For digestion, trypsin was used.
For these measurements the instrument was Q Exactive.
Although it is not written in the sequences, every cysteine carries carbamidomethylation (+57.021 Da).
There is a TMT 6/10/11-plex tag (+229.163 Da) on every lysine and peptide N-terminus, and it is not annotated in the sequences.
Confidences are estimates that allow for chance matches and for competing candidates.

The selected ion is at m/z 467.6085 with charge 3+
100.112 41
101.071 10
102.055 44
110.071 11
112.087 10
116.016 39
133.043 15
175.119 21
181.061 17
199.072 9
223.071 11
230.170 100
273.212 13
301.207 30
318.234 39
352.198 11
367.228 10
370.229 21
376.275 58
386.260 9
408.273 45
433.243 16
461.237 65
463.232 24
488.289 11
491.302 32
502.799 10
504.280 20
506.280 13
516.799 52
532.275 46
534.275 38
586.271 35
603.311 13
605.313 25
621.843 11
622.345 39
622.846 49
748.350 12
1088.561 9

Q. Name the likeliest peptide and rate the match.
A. IKDCGPPR [99%]

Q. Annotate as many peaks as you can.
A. 112.087: immonium R-NH3, 133.043: immonium C(cam), 175.119: y1, 230.170: intact tag, 352.198: y3-NH3, 408.273: b3 2+, 488.289: b4 2+, 516.799: b5 2+, 586.271: y5

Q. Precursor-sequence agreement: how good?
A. Expected m/z 467.6077; deviation +1.8 ppm.